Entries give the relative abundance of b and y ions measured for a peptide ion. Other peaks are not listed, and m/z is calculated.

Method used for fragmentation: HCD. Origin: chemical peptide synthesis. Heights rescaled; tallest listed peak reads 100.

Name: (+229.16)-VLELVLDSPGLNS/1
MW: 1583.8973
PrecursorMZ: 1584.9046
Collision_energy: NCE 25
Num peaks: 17
329.239 4 b1
442.323 4 b2
487.251 13 y5
571.365 13 b3
574.283 4 y6
684.449 24 b4
783.518 56 b5
802.394 2 y8
896.602 41 b6
901.463 2 y9
1011.629 100 b7
1098.661 81 b8
1195.714 2 b9
1252.735 4 b10
1256.673 1 y12
1365.819 13 b11
1479.862 9 b12

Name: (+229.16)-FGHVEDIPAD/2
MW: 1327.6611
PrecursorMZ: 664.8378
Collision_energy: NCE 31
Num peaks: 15
205.082 3 y2
302.135 72 y3
377.239 1 b1
400.219 8 b5 2+
415.219 2 y4
434.260 2 b2
457.732 100 b6 2+
514.274 12 b7 2+
562.801 6 b8 2+
571.319 11 b3
598.319 1 b9 2+
670.387 6 b4
799.430 4 b5
914.457 54 b6
1027.541 26 b7

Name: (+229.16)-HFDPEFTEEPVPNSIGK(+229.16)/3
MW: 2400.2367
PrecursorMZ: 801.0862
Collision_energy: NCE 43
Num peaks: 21
315.166 20 b3 2+
363.692 6 b4 2+
367.229 31 b1
376.276 15 y1
422.758 2 y6 2+
428.214 16 b5 2+
433.297 74 y2
501.748 3 b6 2+
514.298 15 b2
546.381 16 y3
629.324 100 b3
633.413 22 y4
726.377 2 b4
747.456 11 y5
844.509 26 y6
855.420 18 b5
943.577 1 y7
1002.488 4 b6
1040.630 2 y8
1232.578 1 b8
1361.621 2 b9

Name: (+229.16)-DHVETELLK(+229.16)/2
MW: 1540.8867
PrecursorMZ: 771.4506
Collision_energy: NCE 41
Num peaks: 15
345.197 100 b1
376.276 45 y1
470.732 2 b6 2+
482.256 67 b2
489.360 20 y2
581.324 25 b3
602.444 15 y3
710.367 24 b4
731.486 5 y4
811.415 10 b5
832.534 11 y5
940.457 19 b6
961.577 11 y6
1053.541 9 b7
1060.645 2 y7

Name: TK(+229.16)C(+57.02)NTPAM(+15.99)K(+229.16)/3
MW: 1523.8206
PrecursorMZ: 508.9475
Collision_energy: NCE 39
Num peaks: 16
262.159 3 y2 2+
297.678 6 y3 2+
310.175 6 b3 2+
346.204 53 y4 2+
367.197 4 b4 2+
376.276 35 y1
396.728 5 y5 2+
417.721 11 b5 2+
459.313 100 b2
523.311 28 y2
594.348 29 y3
619.344 14 b3
691.401 52 y4
733.386 25 b4
792.449 4 y5
834.434 14 b5

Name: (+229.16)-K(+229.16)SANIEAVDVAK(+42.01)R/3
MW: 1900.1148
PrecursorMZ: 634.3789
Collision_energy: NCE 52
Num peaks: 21
175.119 100 y1
294.218 14 b1 2+
337.734 30 b2 2+
345.224 10 y2
373.252 31 b3 2+
430.274 75 b4 2+
486.816 13 b5 2+
515.330 41 y4
551.337 26 b6 2+
586.856 8 b7 2+
587.428 5 b1
630.357 8 y5
674.460 5 b2
693.903 2 b9 2+
729.425 3 y6
745.497 2 b3
800.462 5 y7
859.540 10 b4
929.505 3 y8
972.624 1 b5
1101.667 2 b6

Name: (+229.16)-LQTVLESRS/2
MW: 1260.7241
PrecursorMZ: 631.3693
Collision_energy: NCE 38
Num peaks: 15
262.151 18 y2
343.254 44 b1
349.183 100 y3
471.313 24 b2
478.226 4 y4
572.361 39 b3
578.848 32 b8 2+
591.310 7 y5
671.429 60 b4
690.378 9 y6
784.513 39 b5
791.426 15 y7
913.556 51 b6
919.484 34 y8
1000.588 17 b7

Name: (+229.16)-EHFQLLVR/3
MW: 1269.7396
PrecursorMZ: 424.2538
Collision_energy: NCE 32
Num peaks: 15
175.119 23 y1
248.639 26 b2 2+
274.187 11 y2
322.174 8 b3 2+
359.213 43 b1
386.203 34 b4 2+
387.271 32 y3
442.745 8 b5 2+
456.774 3 y7 2+
496.272 100 b2
500.355 61 y4
628.414 37 y5
643.340 18 b3
771.399 3 b4
775.482 9 y6

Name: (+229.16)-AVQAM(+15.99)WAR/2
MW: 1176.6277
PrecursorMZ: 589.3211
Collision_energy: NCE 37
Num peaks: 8
175.119 100 y1
246.156 10 y2
301.207 60 b1
400.276 50 b2
432.235 20 y3
528.334 60 b3
599.371 80 b4
746.407 30 b5

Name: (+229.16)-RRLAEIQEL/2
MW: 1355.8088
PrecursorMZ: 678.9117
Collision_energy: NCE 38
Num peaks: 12
132.102 16 y1
261.145 4 y2
363.750 14 b4 2+
386.271 12 b1
389.203 5 y3
428.272 100 b5 2+
484.814 35 b6 2+
542.372 6 b2
548.843 54 b7 2+
613.364 66 b8 2+
855.536 5 b5
971.552 11 y8

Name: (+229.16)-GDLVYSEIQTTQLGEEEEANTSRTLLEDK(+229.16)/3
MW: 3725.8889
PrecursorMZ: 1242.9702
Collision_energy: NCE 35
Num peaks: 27
376.276 100 y1
402.219 73 b2
491.303 18 y2
515.303 45 b3
614.371 64 b4
620.345 9 y3
646.375 9 y9 2+
733.429 9 y4
738.915 14 y11 2+
777.434 36 b5
803.436 14 y12 2+
864.466 18 b6
867.957 9 y13 2+
932.479 9 y14 2+
947.561 9 y6
993.509 45 b7
1025.510 9 y16 2+
1082.053 14 y17 2+
1106.593 27 b8
1146.082 9 y18 2+
1196.606 14 y19 2+
1234.652 27 b9
1247.130 14 y20 2+
1291.742 9 y9
1311.159 9 y21 2+
1367.701 9 y22 2+
1475.738 9 y24 2+